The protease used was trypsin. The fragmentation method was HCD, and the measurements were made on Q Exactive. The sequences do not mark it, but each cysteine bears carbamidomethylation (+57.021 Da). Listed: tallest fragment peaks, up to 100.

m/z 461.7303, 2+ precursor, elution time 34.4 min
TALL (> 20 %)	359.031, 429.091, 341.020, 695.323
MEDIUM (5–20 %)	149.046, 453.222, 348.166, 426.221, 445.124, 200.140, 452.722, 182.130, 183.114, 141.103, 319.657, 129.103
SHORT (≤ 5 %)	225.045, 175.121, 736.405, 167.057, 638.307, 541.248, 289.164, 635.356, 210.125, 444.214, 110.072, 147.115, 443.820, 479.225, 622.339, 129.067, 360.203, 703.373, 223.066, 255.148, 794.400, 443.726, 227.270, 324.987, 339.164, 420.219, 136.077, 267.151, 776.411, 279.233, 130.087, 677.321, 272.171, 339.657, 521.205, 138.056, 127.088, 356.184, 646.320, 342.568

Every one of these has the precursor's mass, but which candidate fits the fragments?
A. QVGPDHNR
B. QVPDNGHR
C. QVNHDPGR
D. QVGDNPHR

Which one? A, QVGPDHNR. Looking at matched b and y ions, we get 9 for A, 4 for B, 5 for C and 6 for D.

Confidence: near certain, 99%
Assigned peaks: 110.072 imm(H), 175.121 y_1, 200.140 a_2, 210.125 b_2-H2O, 267.151 b_3-H2O, 289.164 y_2, 319.657 y_5^2+, 339.164 y_6-H2O^2+, 339.657 y_6-NH3^2+, 348.166 y_6^2+, 426.221 y_3, 452.722 parent-H2O^2+, 453.222 parent-NH3^2+, 479.225 b_5-H2O, 541.248 y_4, 638.307 y_5, 677.321 y_6-H2O, 695.323 y_6, 794.400 y_7